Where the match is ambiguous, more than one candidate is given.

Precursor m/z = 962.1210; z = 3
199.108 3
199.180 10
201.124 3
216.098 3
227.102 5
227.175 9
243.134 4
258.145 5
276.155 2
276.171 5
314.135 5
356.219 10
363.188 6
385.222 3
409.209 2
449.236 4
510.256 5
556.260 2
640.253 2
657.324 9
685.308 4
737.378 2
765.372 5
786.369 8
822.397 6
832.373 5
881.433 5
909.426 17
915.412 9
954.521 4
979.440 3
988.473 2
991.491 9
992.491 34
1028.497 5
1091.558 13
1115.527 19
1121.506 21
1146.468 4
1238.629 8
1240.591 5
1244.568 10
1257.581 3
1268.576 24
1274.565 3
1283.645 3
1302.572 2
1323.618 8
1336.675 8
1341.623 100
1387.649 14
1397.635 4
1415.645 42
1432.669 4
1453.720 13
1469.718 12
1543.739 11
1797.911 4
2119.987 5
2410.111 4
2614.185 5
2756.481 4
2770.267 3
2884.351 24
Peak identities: {"1341.623": "y11", "1415.645": "b14", "1268.576": "b13", "2884.351": "p", "1121.506": "b12", "1115.527": "y9", "909.426": "b10", "1387.649": "a14", "1469.718": "y12", "1543.739": "b15", "1244.568": "y10", "915.412": "y7", "657.324": "y5", "1323.618": "y11-H2O", "786.369": "y6", "822.397": "b9", "363.188": "y3", "1028.497": "y8", "276.171": "int(FK)", "2119.987": "y18", "258.145": "y2-H2O", "510.256": "y4", "881.433": "a10", "314.135": "int(PES)", "227.102": "int(PE)", "765.372": "b8", "1397.635": "b14-H2O", "685.308": "int(PESIEE)", "243.134": "int(IE)", "199.108": "int(PE-CO)", "201.124": "int(VT)", "556.260": "int(PESIE)", "276.155": "y2", "737.378": "a8", "988.473": "y16++"}
Possible sequences:
- IGVTCGPHGSPDFFKPESIEEFFSEK, probability 99%
Chemical formula: C132H190N30O41S | Calculated mass: 2883.3425 Da | Cleavages seen: 16 of 25 | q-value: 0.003 | Species: Saccharomyces cerevisiae | Neutral mass: 2883.341 Da | Order taken from the database: I1-H8, P11-D12, E25-K26

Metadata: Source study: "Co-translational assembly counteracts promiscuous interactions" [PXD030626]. Sample origin: Saccharomyces cerevisiae. Sample details: material: affinity pull-down eluate. Digestion of the proteins employed trypsin. Instrument for these spectra: Orbitrap Fusion Lumos. Processing: isotope clusters collapsed and converted to charge 1; other peaks left as measured.